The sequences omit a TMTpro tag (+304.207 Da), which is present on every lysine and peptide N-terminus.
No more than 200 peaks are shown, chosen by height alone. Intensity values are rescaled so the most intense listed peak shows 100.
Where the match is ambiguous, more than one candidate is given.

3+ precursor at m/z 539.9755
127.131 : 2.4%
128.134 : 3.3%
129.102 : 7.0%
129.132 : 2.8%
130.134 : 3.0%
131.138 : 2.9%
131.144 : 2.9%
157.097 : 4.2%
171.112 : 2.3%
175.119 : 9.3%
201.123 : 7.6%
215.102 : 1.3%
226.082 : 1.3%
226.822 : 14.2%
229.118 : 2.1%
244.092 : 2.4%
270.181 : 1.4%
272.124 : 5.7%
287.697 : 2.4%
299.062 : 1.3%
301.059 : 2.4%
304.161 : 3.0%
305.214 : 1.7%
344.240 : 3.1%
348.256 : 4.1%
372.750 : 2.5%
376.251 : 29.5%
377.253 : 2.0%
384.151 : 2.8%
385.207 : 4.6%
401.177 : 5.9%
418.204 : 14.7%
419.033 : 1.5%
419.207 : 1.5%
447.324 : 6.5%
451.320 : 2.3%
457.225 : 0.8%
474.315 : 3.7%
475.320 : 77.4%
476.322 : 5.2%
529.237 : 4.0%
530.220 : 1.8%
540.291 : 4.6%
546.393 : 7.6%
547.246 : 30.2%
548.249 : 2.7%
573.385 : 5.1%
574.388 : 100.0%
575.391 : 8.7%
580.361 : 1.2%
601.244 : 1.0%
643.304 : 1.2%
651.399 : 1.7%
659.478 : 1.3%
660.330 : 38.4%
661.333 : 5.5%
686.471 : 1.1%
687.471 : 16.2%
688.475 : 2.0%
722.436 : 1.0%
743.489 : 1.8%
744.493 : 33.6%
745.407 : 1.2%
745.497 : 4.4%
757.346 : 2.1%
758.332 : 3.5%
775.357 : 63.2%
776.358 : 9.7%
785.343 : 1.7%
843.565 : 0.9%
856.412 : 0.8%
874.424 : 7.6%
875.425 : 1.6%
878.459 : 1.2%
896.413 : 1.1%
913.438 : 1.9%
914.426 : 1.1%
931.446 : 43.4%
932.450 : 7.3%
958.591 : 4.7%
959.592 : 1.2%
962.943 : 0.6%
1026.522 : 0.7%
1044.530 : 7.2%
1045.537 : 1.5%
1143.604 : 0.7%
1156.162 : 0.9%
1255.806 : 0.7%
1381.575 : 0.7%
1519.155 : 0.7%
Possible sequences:
1. AVVLGVDIENER, 99%
Modifications: only the fixed ones; Molecular formula: C64[13C]7H121N17[15N]2O23; Error: -0.7 ppm; Source protein: Small ribosomal subunit protein bS1 (rpsA, Q6MP05); Protein positions: 450-461; Taxon: Bdellovibrio bacteriovorus; Neutral mass: 1616.905 Da; Order not fixed by the main ion series: none
Fragment ions: y(1) 175.119 | y(2) 304.161 | y(3) 418.204 | y(4) 547.246 | y(5) 660.330 | y(6) 775.357 | y(7) 874.424 | y(8) 931.446 | y(9) 1044.530 | y(10) 1143.604 | b(1) 376.251 | b(2) 475.320 | b(3) 574.388 | b(4) 687.471 | b(5) 744.493 | b(6) 843.565 | b(7) 958.591 | y(3)-NH3 401.177 | y(4)-H2O 529.237 | y(4)-NH3 530.220 | y(5)-NH3 643.304 | y(6)-H2O 757.346 | y(6)-NH3 758.332 | y(7)-H2O 856.412 | y(8)-H2O 913.438 | y(8)-NH3 914.426 | y(8)-H2O++ 457.225 | y(9)-H2O 1026.522 | a(1) 348.256 | a(2) 447.324 | a(3) 546.393 | a(4) 659.478 | internal-GV-CO 129.102 | internal-GV 157.097 | internal-LG 171.112 | internal-DI-CO 201.123 | internal-VD 215.102 | internal-EN-H2O 226.082 | internal-DI 229.118 | internal-EN 244.092 | internal-VLG 270.181 | internal-GVD 272.124 | internal-LGVD 385.207 | whole tag 305.214 | reporter 127.131 | reporter 128.134 | reporter 129.132 | reporter 130.134 | reporter 131.138 | reporter 131.144 | b(1) isotope 377.253 | y(3) isotope 419.207 | b(2) isotope 476.322 | y(4) isotope 548.249 | b(3) isotope 575.391 | y(5) isotope 661.333 | b(4) isotope 688.475 | b(5) isotope 745.497 | y(6) isotope 776.358 | y(7) isotope 875.425 | y(8) isotope 932.450 | b(7) isotope 959.592 | y(9) isotope 1045.537

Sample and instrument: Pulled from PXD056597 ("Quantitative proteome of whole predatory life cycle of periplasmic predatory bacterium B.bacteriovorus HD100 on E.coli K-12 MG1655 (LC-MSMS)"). Source species: Bdellovibrio bacteriovorus HD100. Enzyme: trypsin. Spectra from Orbitrap Fusion Lumos.